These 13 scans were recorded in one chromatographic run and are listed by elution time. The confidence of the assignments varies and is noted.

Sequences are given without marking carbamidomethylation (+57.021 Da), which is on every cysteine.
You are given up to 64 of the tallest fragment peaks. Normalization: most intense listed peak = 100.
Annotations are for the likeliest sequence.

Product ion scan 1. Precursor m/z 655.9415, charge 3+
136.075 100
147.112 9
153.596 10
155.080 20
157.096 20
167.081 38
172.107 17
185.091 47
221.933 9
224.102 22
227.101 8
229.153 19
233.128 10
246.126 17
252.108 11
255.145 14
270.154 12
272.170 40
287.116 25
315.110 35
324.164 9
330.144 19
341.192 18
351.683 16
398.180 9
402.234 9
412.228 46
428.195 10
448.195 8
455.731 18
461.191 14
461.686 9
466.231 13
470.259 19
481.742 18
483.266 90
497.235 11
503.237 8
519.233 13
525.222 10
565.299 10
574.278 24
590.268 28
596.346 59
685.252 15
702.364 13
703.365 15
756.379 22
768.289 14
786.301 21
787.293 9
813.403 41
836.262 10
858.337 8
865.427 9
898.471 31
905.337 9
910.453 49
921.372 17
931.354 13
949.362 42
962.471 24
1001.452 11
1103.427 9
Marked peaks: y2-NH3++ 136.075, a2+ 246.126, y2-H2O+ 270.154, internal PGC 315.110, internal PGCL 428.195, y3+ 448.195, y4+ 519.233, b4+ 525.222, y5+ 590.268, b5+ 685.252, b6-H2O+ 768.289, b6+ 786.301, a7+ 921.372, b7-H2O+ 931.354, b7+ 949.362, b9+ 1103.427
Possible peptides:
  ICNHCTYPGCLAACP(+15.99)R (low, 40%)
  ICNHCTYP(+15.99)GCLAACPR (very low, 25%)
The site of the modification is ambiguous.

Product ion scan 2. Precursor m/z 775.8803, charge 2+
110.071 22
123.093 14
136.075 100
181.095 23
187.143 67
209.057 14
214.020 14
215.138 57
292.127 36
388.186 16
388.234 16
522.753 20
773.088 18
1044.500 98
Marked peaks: imm(H) 110.071, imm(Y) 136.075, a2+ 187.143, b2+ 215.138, internal YQ 292.127, y3+ 388.234, y8++ 522.753, y8+ 1044.500
Possible peptides:
  TLYQPYCVHVNR via the M+1 peak (moderate, 70%)

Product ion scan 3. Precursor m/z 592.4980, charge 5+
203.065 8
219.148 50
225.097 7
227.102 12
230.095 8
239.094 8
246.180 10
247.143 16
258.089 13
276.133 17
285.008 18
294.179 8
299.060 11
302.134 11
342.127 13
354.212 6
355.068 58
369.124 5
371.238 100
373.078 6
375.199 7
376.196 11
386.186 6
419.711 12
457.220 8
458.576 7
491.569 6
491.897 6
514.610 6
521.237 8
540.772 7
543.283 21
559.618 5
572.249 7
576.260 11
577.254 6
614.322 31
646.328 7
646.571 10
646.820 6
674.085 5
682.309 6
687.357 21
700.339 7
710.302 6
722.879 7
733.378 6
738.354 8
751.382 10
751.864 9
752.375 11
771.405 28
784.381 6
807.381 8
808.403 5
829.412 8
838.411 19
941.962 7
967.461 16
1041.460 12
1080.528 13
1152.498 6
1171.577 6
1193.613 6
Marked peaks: -
Possible peptides: unidentified

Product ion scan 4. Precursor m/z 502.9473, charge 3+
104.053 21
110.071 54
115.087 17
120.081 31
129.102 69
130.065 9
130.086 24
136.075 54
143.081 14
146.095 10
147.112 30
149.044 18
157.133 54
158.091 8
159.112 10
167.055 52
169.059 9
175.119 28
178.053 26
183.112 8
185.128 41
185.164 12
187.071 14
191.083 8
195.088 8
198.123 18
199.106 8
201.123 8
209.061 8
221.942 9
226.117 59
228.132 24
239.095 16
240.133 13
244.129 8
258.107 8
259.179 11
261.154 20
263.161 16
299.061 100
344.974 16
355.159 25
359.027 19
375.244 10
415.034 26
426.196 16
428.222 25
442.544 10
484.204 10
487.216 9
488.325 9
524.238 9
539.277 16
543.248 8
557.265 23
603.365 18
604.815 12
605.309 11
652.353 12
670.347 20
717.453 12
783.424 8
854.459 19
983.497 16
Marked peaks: imm(H) 110.071, y1-H2O+ 129.102, y1-NH3+ 130.086, y1+ 147.112, a2+ 157.133, b2+ 185.128, internal PQE 355.159, internal PQEA 426.196, y4+ 428.222, internal PQEAI 539.277, y5+ 557.265, y11++ 604.815, b6+ 652.353, y6+ 670.347, y7+ 783.424, y8+ 854.459, y9+ 983.497
Possible peptides:
  LAIPQEAIIESGHK via the M+1 peak (very high, 99%)

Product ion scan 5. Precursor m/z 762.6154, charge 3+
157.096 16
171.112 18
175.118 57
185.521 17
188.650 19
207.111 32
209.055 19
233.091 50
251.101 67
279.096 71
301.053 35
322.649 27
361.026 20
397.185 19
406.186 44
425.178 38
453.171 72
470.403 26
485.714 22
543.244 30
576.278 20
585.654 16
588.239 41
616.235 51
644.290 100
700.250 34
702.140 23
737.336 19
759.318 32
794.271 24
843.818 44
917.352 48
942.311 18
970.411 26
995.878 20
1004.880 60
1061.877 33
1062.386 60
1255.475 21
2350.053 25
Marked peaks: -
Possible peptides: no reliable match

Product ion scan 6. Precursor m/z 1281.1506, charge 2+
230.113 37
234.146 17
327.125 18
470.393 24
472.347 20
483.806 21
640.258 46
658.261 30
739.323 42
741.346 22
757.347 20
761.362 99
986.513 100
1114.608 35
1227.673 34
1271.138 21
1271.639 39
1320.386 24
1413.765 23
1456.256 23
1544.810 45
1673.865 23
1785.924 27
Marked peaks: internal TQ 230.113, y2+ 234.146, b3-H2O+ 327.125, b6-NH3+ 658.261, b7-NH3+ 757.347, y7+ 761.362, y9+ 986.513, y10+ 1114.608, y11+ 1227.673, p-H2O++ 1271.138, p-NH3++ 1271.639, y13+ 1413.765, y14+ 1544.810, y16+ 1785.924
Possible peptides:
  QSETQTVLQMADLKPKPATEESK via the M+2 peak (high, 90%)

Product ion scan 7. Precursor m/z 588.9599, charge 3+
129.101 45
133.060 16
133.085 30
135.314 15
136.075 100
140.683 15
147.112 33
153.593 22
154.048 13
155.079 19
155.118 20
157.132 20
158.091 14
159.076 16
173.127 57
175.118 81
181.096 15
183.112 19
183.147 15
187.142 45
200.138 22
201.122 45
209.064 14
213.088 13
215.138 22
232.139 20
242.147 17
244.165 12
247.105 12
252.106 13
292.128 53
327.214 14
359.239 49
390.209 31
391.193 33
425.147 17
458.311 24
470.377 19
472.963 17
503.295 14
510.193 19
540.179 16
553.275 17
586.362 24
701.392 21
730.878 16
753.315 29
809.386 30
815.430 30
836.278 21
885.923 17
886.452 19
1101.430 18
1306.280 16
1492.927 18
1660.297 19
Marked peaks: imm(Y) 136.075, y1-NH3+ 158.091, y1+ 175.118, b2+ 292.128, y3+ 359.239, b3+ 391.193, y4+ 458.311, y5+ 586.362, y6+ 701.392, y7+ 815.430
Possible peptides:
  YQVLMDQANDQVALR via the M+1 peak (very high, 98%)

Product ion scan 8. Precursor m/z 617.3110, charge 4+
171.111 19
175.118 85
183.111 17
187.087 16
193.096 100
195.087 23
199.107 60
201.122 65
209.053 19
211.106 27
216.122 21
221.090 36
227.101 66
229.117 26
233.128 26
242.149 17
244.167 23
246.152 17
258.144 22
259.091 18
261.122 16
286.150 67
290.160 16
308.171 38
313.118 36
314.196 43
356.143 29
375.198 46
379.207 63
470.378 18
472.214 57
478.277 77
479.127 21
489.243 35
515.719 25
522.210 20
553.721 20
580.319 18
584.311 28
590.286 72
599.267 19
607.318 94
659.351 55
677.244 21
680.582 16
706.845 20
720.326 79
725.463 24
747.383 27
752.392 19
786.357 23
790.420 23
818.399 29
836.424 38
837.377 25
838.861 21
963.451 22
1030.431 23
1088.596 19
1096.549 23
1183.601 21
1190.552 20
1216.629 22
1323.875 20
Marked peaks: b2+ 195.087, internal GIA 242.149, y2-H2O+ 258.144, b3-H2O+ 290.160, b3+ 308.171, internal EPE 356.143, b4+ 379.207, b5+ 478.277, y10++ 580.319, b6+ 607.318, y12++ 659.351, y13++ 752.392
Possible peptides:
  HGIAVEPEEWTGSESLRPLTEK via the M+1 peak (high, 90%)

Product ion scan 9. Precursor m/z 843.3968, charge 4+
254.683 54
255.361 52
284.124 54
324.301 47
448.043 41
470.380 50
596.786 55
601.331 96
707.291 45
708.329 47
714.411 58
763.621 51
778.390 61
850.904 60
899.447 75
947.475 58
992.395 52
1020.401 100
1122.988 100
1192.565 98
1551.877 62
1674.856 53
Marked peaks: internal PAD 284.124, y5+ 601.331, y6+ 714.411, y15++ 899.447, y16-NH3++ 947.475, b9+ 1020.401
Possible peptides:
  ESDCRTEAAPADGVLPEHFYATTHLPTEVR via the M+1 peak (low, 60%)

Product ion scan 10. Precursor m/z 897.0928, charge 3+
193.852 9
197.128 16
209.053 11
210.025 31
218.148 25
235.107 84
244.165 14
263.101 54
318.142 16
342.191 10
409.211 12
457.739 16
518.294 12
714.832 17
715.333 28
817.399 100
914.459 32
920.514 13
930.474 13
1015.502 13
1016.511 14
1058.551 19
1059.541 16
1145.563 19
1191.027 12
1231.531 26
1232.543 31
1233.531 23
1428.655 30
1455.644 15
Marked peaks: y7++ 409.211, y4+ 518.294, y7+ 817.399, y8+ 930.474, y10+ 1058.551, y11+ 1145.563
Possible peptides:
  MSPAHLYQIEDEQSGALPSDETLR via the M+2 peak (low, 60%)

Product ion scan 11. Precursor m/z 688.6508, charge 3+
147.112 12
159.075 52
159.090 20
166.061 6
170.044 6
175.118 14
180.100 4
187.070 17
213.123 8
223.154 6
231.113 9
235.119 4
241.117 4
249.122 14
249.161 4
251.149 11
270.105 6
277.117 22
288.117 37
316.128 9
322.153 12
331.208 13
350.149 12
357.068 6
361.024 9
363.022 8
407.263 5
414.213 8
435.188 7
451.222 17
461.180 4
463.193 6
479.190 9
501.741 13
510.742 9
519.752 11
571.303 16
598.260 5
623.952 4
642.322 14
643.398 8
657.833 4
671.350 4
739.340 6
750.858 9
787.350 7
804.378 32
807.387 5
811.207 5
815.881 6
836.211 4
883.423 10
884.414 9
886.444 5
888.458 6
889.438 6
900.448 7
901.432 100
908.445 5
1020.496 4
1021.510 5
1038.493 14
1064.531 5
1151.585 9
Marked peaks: b2+ 159.075, imm(W) 159.090, y1+ 175.118, internal GE 187.070, internal IH-CO 223.154, internal HP 235.119, internal EF-CO 249.122, internal IH 251.149, b3-H2O+ 270.105, internal EF 277.117, b3+ 288.117, internal EW 316.128, internal WY-CO 322.153, y3+ 331.208, internal WY 350.149, internal YIH 414.213, b4+ 435.188, y8++ 451.222, internal EWY-H2O 461.180, internal FEW 463.193, internal EWY 479.190, y9-H2O++ 510.742, y9++ 519.752, y11++ 657.833, y6-H2O+ 671.350, y12++ 750.858, y7-NH3+ 787.350, y7+ 804.378, y8-H2O+ 883.423, y8-NH3+ 884.414, y8+ 901.432, y9-H2O+ 1020.496, y9+ 1038.493, y10+ 1151.585
Possible peptides:
  TGEFEWYIHPN(+0.98)TQEGVR (moderate, 65%)
  TGEFEWYIHPNTQ(+0.98)EGVR (very low, 25%)
The site of the modification is ambiguous.

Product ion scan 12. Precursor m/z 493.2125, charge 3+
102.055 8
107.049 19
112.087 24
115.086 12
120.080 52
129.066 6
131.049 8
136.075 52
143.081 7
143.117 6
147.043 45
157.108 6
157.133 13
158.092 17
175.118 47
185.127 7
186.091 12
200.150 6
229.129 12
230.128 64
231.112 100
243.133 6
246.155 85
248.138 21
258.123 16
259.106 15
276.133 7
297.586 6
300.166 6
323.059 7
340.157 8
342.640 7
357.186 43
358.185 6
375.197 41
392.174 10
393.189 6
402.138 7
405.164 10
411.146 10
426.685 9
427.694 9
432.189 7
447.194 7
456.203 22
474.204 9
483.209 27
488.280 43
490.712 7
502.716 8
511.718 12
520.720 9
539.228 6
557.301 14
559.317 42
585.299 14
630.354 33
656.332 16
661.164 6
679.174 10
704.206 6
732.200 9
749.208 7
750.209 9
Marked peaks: imm(E) 102.055, imm(R-NH3) 112.087, internal AA-CO 115.086, imm(F) 120.080, internal GA 129.066, imm(Y) 136.075, internal AA 143.081, y1-H2O+ 157.108, internal AL-CO 157.133, y1-NH3+ 158.092, y1+ 175.118, internal AL 185.127, y2-NH3+ 229.129, internal LE 243.133, y2+ 246.155, a2+ 248.138, b2-H2O+ 258.123, b2-NH3+ 259.106, b2+ 276.133, y3-H2O+ 357.186, y3+ 375.197, y4+ 488.280, y5+ 559.317, y6+ 630.354, b6+ 749.208
Possible peptides:
  QFYEGAVAALEAR with an iron(III) ion in place of three protons (+52.911 Da); the site is not settled (high, 90%)

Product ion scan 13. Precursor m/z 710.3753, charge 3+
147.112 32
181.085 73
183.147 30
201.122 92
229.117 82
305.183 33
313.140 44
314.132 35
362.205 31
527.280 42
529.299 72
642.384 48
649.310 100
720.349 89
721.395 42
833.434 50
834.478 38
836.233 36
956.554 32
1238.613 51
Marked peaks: y1+ 147.112, a2+ 201.122, b2+ 229.117, y3+ 305.183, internal PTD 314.132, y4+ 362.205, b5+ 527.280, y7+ 649.310, y8+ 720.349, y9+ 833.434
Possible peptides:
  DIAQVAPTDATVLIAGETGTGK via the M+1 peak (high, 90%)

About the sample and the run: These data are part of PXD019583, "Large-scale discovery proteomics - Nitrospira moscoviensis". Species: Nitrospira moscoviensis. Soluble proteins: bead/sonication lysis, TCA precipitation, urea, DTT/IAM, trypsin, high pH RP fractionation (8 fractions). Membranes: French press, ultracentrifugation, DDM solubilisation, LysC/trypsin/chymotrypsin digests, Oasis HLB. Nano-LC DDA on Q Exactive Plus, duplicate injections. Sample details: run type: fraction series; strain: M-1; genome: NZ_CP011801.1; material: cells; medium: NOB mineral salts medium with nitrite; setting: membrane bioreactor, steady state; extract: soluble protein fraction, high pH reversed-phase fractionated; fraction: high pH fraction 4. Peptides were produced with trypsin as the protease.